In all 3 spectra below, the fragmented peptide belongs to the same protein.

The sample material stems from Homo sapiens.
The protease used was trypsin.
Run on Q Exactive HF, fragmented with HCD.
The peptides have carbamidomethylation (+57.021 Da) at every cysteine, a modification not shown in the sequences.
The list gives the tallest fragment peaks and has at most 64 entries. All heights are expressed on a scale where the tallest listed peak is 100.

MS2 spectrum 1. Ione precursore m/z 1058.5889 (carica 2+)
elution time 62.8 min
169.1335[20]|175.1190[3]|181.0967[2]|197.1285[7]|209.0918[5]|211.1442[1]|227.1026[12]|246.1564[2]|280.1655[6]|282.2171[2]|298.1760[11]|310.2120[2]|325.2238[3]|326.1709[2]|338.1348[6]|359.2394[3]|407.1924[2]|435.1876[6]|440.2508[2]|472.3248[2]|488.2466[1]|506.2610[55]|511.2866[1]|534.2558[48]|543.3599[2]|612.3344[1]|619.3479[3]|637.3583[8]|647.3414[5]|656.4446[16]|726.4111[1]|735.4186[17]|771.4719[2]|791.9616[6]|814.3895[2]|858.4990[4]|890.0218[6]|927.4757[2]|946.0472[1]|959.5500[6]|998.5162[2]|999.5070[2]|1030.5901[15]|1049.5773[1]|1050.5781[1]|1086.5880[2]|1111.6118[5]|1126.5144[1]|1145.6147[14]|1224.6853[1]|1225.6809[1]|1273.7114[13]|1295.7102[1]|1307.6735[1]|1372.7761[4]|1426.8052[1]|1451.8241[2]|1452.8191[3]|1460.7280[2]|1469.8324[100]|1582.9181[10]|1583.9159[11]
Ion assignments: y1 +R at 175.12, y2 +A at 246.16, y3 +I at 359.24, y4 +I at 472.32, y5 +A at 543.36, y6 +L at 656.44, y7 +D at 771.47, y8 +S at 858.50, y9 +T at 959.55, y10 +A at 1030.59, y11 +D at 1145.61, y12 +K at 1273.71, y12^2 at 637.36, y13 +V at 1372.78, y14 +P at 1469.83, y14^2 at 735.42, y15 +I at 1582.92, y15^2 at 791.96, y17^2 +PV at 890.02, b2 +(-17.03)-QP at 209.09, b3 +E at 338.13, b4 +P at 435.19, b5 +V at 534.26, b6 +I at 647.34, b10 at 1086.59, b14 at 1460.73, y14-H2O at 1451.82, y14-H2O^2 at 726.41, a2 at 181.10, a4 at 407.19, a5 at 506.26, a6 at 619.35, precursor-H2O^2 at 1049.58, int. PV-CO at 169.13, int. PV at 197.13, int. IP at 211.14, int. PE at 227.10, int. PVI at 310.21, int. PVK at 325.22, int. EPV at 326.17, int. PVKD at 440.25, int. PVKDA at 511.29, int. PVKDAT at 612.33, y14-H2O+i at 1452.82, y15+i at 1583.92
Putative peptide: (-17.03)-QPEPVIPVKDATSDLAIIAR
Match confidence: 99%

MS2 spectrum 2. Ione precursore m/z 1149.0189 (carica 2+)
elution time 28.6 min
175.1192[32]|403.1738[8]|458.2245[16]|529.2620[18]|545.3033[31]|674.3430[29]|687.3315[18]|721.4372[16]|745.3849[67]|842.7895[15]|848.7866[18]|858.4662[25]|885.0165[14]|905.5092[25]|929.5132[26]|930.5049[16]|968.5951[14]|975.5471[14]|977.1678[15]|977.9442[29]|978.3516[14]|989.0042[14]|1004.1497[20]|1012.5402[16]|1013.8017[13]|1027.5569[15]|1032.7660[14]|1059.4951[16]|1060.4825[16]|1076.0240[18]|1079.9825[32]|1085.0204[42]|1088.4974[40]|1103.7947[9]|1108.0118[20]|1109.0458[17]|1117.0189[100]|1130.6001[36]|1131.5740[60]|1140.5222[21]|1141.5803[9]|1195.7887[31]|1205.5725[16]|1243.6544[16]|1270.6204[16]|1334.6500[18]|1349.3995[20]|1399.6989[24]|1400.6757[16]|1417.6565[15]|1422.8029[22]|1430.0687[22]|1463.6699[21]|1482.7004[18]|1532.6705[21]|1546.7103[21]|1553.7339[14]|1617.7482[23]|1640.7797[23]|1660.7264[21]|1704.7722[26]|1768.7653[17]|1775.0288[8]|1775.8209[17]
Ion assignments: y1 +R at 175.12, y4 +EQL at 545.30, y5 +E at 674.34, y6 +A at 745.38, y7 +L at 858.47, y8 +A at 929.51, y10 +EM(+15.99) at 1205.57, y12 +EE at 1463.67, y15 +SAM(+15.99) at 1768.77, b4 at 458.22, b5 +A at 529.26, b7 +SA at 687.33, y9-CH4SO at 1012.54, y10-CH4SO at 1141.58, y11-CH4SO at 1270.62, y13-CH4SO at 1546.71, y14-CH4SO at 1617.75, y15-CH4SO at 1704.77, y16-CH4SO at 1775.82, precursor-CH4SO^2 at 1117.02
Putative peptide: AKEEASAM(+15.99)EEEM(+15.99)ALAEEQLR
Match confidence: 99%

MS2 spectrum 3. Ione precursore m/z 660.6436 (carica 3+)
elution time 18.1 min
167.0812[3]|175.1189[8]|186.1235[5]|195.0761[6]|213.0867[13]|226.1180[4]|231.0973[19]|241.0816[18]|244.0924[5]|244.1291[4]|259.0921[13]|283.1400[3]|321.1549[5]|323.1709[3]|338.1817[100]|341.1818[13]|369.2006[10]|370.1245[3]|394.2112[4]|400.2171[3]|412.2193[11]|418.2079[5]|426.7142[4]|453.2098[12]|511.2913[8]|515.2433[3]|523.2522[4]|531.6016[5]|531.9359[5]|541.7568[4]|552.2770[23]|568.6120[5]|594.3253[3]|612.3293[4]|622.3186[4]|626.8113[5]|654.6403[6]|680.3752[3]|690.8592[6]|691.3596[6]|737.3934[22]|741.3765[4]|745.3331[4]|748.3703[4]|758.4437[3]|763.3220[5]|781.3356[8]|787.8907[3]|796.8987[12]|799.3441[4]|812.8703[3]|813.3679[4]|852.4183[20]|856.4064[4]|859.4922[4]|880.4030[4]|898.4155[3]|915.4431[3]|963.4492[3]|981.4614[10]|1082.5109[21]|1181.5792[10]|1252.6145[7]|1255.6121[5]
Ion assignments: y1 +R at 175.12, y2 +Y at 338.18, y3 +D at 453.21, y4 +V at 552.28, y5 +K at 680.38, y6 +G at 737.39, y6^2 at 369.20, y7 +D at 852.42, y7^2 at 426.71, y8 +E at 981.46, y9 +T at 1082.51, y9^2 at 541.76, y10 +V at 1181.58, y11 +A at 1252.61, y11^2 at 626.81, y12^2 +K at 690.86, y13^2 +D at 748.37, y14^2 +P at 796.90, y14^3 at 531.60, b2 +EE at 259.09, b7 at 799.34, b8 +V at 898.42, y2-NH3 at 321.15, y8-H2O at 963.45, y14-H2O^2 at 787.89, b2-H2O at 241.08, b3-H2O at 370.12, b7-H2O at 781.34, b8-H2O at 880.40, b15-H2O^2 at 812.87, b15-NH3^2 at 813.37, a2 at 231.10, precursor-H2O^3 at 654.64, int. GK at 186.12, int. PD at 213.09, int. DK at 244.13, int. PDK at 341.18, int. DGKV at 400.22, int. PDKA at 412.22, y14^3+i at 531.94, y12^2+i at 691.36
Putative peptide: EEEPDKAVTEDGKVDYR
Match confidence: 99%

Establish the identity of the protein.
Pre-mRNA-splicing factor ATP-dependent RNA helicase PRP16 (DHX38, Q92620).

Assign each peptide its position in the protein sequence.
QPEPVIPVKDATSDLAIIAR (426-445), EEEPDKAVTEDGKVDYR (484-500), AKEEASAMEEEMALAEEQLR (1165-1184).

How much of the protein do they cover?
The coverage comes to 57 of 1227 residues, or 5%.